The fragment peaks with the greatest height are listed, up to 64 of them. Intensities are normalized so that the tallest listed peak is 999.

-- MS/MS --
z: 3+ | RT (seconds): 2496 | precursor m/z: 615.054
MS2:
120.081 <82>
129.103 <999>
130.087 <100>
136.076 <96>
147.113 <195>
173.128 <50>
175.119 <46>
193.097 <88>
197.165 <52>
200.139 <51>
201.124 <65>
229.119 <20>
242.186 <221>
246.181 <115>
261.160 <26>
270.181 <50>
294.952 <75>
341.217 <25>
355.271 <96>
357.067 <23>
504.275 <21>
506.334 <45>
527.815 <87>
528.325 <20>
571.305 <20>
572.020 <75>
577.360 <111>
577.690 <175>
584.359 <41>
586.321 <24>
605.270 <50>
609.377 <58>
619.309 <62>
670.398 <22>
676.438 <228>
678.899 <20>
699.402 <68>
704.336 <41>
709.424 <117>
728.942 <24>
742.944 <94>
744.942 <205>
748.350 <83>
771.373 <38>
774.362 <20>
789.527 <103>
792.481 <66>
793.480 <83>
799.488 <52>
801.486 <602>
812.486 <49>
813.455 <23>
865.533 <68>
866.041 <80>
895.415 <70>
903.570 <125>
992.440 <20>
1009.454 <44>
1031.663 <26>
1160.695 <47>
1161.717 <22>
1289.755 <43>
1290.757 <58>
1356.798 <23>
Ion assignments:
147.113 y1 +K
246.181 y2 +V
506.334 y4 +FI
676.438 y6 +GL
789.527 y7 +L
903.570 y8 +N
1031.663 y9 +K
1160.695 y10 +E
1289.755 y11 +E
709.424 y12(2+) +K
744.942 y13(2+) +A
801.486 y14(2+) +I
865.533 y15(2+) +K
577.360 y15(3+)
242.186 b2 +LK
355.271 b3 +I
812.486 b7
527.815 b9(2+) +KN
584.359 b10(2+) +L
742.944 b13(2+) +GLF
799.488 b14(2+) +I
129.103 y1-H2O
130.087 y1-NH3
792.481 y14-H2O(2+)
609.377 precursor-NH3(3+)
200.139 int AK
261.160 int LF
120.081 imm(F)
577.690 y15(3+) isotope
866.041 y15(2+) isotope
1290.757 y11 isotope
Leading candidate: LKIAKEEKNLGLFIVK (99%)
Modifications: none
Calculated mass: 1842.1343 Da
Explained intensity: 75%
Bond coverage: 14 of 15
Source protein: CCA tRNA nucleotidyltransferase 1, mitochondrial (TRNT1, Q96Q11)

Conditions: The sample was prepared from Homo sapiens. Protease used: trypsin. Fragmentation method: HCD.